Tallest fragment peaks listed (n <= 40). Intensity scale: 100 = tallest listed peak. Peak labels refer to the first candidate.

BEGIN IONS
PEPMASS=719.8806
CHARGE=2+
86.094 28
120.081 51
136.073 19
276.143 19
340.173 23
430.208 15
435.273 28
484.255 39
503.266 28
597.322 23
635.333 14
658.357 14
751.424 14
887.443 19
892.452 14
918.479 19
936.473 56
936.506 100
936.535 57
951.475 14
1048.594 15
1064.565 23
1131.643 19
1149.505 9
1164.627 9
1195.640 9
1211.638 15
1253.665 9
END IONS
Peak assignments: Imm-L/I 86.094, Imm-F 120.081, Imm-Y 136.073, b5 503.266, y5 597.322, y8-H2O 918.479, y8 936.506, y9 1064.565, y10 1211.638
Assignment: GGIFQPELLSSYK, good
Mods: none
Chemical formula: C67H103N15O20
Calculated mass: 1437.7504 Da
Bond coverage: 4 of 12
Taxon: Homo sapiens
Stretches of unproven order: G1-I3, P6-L8, L9-K13

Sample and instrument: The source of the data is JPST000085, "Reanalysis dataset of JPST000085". The biological material was derived from Homo sapiens. Recorded for this sample: strain: 585A1 induced pluripotent stem cell line; material: cells. Proteolysis: trypsin. Data were collected on TripleTOF 5600.